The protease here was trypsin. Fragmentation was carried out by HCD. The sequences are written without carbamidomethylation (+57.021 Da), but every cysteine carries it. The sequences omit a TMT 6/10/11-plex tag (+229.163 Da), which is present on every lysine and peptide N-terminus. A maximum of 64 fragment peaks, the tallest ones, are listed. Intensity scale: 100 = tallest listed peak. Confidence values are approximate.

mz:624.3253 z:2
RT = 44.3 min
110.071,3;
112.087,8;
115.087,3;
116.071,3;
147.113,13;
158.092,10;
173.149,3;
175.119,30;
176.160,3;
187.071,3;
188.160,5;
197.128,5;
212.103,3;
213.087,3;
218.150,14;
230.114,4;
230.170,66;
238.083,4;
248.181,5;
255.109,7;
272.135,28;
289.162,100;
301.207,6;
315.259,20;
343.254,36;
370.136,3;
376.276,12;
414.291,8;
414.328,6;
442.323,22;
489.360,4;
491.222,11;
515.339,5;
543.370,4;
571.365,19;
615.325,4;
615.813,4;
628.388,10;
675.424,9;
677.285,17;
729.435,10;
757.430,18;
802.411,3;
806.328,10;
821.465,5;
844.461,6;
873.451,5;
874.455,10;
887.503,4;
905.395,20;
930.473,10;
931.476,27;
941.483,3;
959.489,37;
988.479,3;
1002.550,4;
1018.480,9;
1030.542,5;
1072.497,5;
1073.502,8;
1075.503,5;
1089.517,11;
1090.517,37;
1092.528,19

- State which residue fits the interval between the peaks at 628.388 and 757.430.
  The two peaks differ by 129.042; this matches glutamate (E), residue mass 129.043.

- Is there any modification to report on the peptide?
  No, none to report.

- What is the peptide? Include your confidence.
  {"LVEGESDNR": 0.99}

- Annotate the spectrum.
  175.119 = y1, 289.162 = y2, 491.222 = y4, 677.285 = y6, 806.328 = y7, 905.395 = y8, 343.254 = b1, 442.323 = b2, 571.365 = b3, 628.388 = b4, 757.430 = b5, 844.461 = b6, 959.489 = b7, 158.092 = y1-NH3, 272.135 = y2-NH3, 941.483 = b7-H2O, 315.259 = a1, 414.328 = a2, 543.370 = a3, 729.435 = a5, 615.325 = p-H2O^2, 615.813 = p-NH3^2, 187.071 = internal EG, 112.087 = imm R-NH3, 230.170 = tag ion

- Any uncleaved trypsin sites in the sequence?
  It has none.

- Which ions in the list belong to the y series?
  y1, y2, y4, y6, y7 and y8.

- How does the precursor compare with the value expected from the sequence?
  With a calculated m/z of 624.3251, the error comes to +0.3 ppm.

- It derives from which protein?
  Metastasis-associated protein MTA2 (MTA2, O94776), residues 161 to 169.